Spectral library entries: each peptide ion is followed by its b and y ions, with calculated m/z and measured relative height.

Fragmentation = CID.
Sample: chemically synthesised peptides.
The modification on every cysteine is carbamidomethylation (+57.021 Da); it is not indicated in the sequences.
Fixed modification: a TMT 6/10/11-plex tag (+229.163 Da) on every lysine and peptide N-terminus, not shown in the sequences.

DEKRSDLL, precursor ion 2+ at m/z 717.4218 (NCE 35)
(595.333; 100) b6^2, (545.327; 36) y7^2
(651.875; 15) b7^2, (480.806; 10) y6^2
(960.604; 8) y6, (474.240; 7) b2
(345.197; 6) b1, (494.303; 5) b4^2
(1089.646; 4) y7, (537.819; 3) b5^2
(603.346; 2) y5

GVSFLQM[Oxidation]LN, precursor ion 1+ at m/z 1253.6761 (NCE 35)
(861.503; 100) b6, (1121.623; 97) b8
(1008.539; 65) b7, (733.445; 57) b5
(620.361; 31) b4, (473.292; 15) b3
(386.260; 7) b2, (521.239; 2) y4
(868.423; 2) y7, (781.391; 1) y6

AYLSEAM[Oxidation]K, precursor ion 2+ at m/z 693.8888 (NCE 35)
(577.355; 100) b3, (793.429; 91) b5
(464.271; 81) b2, (664.387; 72) b4
(810.423; 65) y5, (301.207; 63) b1
(594.348; 60) y3, (864.466; 51) b6
(923.507; 44) y6, (1086.570; 43) y7
(376.276; 37) y1, (723.391; 20) y4
(1011.502; 18) b7, (523.311; 15) y2
(543.789; 3) y7^2, (462.257; 2) y6^2

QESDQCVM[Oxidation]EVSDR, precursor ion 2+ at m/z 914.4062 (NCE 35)
(689.330; 100) b4, (1139.482; 50) y9
(1076.488; 25) b7, (1653.693; 25) b12
(487.271; 12) b2

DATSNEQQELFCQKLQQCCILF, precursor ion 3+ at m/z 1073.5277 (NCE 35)
(1190.104; 100) b16^2, (1254.134; 97) b17^2
(1126.075; 76) b15^2, (1334.149; 34) b18^2
(1470.706; 15) b20^2, (975.458; 10) b7
(1414.164; 10) b19^2, (968.433; 7) y7
(712.316; 6) y5, (937.470; 6) y12^2
(1345.643; 6) b10, (840.374; 5) y6
(1232.559; 5) b9, (847.399; 4) b6
(1103.517; 4) b8, (1492.712; 4) b11
(552.285; 3) y4, (718.357; 3) b5
(863.936; 3) y11^2, (1438.775; 3) y9
(345.197; 2) b1, (783.920; 2) y10^2
(994.012; 2) y13^2, (1058.533; 2) y14^2
(517.282; 1) b3, (604.314; 1) b4
(719.891; 1) y9^2, (1186.592; 1) y16^2
(1251.113; 1) y17^2, (1437.693; 1) y21^2

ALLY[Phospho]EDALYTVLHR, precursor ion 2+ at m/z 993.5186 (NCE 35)
(972.562; 100) y8, (1014.475; 77) b6
(1198.596; 29) b8, (788.441; 28) y6
(414.291; 25) b2, (527.375; 21) b3
(899.448; 21) b5, (625.378; 19) y5
(1087.589; 19) y9, (1361.659; 19) b9
(1085.512; 18) b7, (901.525; 17) y7
(1216.632; 15) y10, (425.262; 14) y3
(770.405; 14) b4, (1572.746; 13) y12
(301.207; 12) b1, (906.463; 12) b13^2
(524.330; 11) y4, (1459.662; 10) y11
(1811.918; 10) b13, (1685.830; 9) y13
(1674.859; 7) b12, (843.419; 4) y13^2
(312.178; 3) y2, (608.820; 3) y10^2
(730.334; 3) y11^2, (486.785; 2) y8^2
(1462.707; 2) b10, (544.298; 1) y9^2
(786.877; 1) y12^2, (1561.775; 1) b11